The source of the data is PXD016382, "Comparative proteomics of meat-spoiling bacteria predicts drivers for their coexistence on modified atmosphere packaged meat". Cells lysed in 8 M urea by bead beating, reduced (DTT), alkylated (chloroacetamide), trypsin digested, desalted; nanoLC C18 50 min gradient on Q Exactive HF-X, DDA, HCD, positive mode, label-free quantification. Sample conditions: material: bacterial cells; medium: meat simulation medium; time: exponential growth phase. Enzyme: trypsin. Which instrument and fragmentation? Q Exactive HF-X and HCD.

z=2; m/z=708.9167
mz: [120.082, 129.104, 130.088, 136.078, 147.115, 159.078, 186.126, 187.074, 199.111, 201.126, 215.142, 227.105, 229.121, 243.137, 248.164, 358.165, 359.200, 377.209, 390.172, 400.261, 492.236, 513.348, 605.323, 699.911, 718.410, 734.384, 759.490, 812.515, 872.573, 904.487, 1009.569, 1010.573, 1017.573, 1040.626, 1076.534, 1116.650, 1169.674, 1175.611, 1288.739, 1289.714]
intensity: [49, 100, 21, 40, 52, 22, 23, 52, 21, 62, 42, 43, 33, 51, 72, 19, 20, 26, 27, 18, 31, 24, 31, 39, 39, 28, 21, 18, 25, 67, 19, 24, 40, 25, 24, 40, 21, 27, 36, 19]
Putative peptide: KGTLLWLLDETK
Confidence: almost certain
Close rivals: none
Chemical formula: C66H109N15O19 | Backbone bonds with an ion: 10 of 11 | Observed mass: 1415.819 Da | Residues whose order the peaks leave open: T3-L4
Assignments:
- y1-H2O, 129.104
- y1-NH3, 130.088
- y1, 147.115
- internal GT, 159.078
- b2, 186.126
- internal LD-CO, 201.126
- internal TL, 215.142
- internal LD, 229.121
- y2, 248.164
- internal LDE, 358.165
- y3-H2O, 359.200
- y3, 377.209
- b4, 400.261
- y4, 492.236
- b5, 513.348
- y5, 605.323
- precursor-H2O 2+, 699.911
- y6, 718.410
- b7, 812.515
- y7, 904.487
- y8, 1017.573
- b9, 1040.626
- b10, 1169.674
- y11, 1288.739